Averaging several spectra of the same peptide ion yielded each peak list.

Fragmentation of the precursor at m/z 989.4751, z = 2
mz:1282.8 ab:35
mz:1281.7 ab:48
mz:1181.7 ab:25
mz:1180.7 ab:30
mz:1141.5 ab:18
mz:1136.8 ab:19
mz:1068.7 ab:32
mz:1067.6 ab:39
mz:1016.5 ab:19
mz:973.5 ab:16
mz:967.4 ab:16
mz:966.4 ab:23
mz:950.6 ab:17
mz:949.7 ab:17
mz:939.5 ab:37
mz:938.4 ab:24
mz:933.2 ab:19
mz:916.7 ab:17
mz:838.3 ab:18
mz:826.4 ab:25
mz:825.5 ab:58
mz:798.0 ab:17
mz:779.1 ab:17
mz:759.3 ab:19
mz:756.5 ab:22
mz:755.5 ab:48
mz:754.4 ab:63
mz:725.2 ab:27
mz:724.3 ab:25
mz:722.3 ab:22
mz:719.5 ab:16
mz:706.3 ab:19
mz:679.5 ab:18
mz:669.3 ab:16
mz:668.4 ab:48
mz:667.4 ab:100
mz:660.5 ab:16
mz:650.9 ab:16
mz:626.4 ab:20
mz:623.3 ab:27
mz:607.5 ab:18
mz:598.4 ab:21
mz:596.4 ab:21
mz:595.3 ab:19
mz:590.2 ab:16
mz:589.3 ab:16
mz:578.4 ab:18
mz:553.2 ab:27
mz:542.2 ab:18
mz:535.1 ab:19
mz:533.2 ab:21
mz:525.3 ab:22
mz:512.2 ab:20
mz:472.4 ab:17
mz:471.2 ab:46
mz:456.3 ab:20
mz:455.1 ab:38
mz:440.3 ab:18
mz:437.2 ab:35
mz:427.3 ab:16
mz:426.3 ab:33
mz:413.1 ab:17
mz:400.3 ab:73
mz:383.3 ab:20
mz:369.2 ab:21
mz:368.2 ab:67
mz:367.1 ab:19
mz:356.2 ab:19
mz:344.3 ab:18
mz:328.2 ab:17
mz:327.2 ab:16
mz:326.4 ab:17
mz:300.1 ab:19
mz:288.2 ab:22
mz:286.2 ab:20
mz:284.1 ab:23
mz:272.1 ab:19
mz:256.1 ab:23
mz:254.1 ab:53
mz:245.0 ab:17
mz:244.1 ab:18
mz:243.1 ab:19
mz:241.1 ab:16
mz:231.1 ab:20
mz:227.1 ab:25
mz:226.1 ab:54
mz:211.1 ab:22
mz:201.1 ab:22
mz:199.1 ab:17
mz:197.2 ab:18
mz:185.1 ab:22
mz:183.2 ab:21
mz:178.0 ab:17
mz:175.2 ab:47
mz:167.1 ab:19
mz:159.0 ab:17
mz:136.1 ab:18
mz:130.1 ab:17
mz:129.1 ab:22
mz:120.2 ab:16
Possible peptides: {"ASANS[+79.9663]WTLEIASPVAPQR": 0.90, "AS[+79.9663]ANSWTLEIASPVAPQR": 0.05}
The site of the modification is ambiguous.
Chemical formula: C83H133N24O30P
Explained intensity: 29%
Backbone bonds with an ion: 10 of 17
Stretches of unproven order: A1-N4, S5-W6, E9-I10, P13-V14, P16-Q17
Peak annotations (top candidate): 175.2 -> y1; 286.2 -> y2-NH3; 344.3 -> b4; 400.3 -> y3; 471.2 -> y4; 472.4 -> y4 iso1; 667.4 -> y6; 668.4 -> y6 iso1; 754.4 -> y7; 825.5 -> y8; 826.4 -> y8 iso1; 1067.6 -> y10; 1068.7 -> y10 iso1; 1180.7 -> y11; 1181.7 -> y11 iso1; 1281.7 -> y12; 1282.8 -> y12 iso1

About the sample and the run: In terms of species, the sample is from Zea mays. Fragmentation was carried out by HCD. MS2 resolution: low (0.5 m/z tolerance).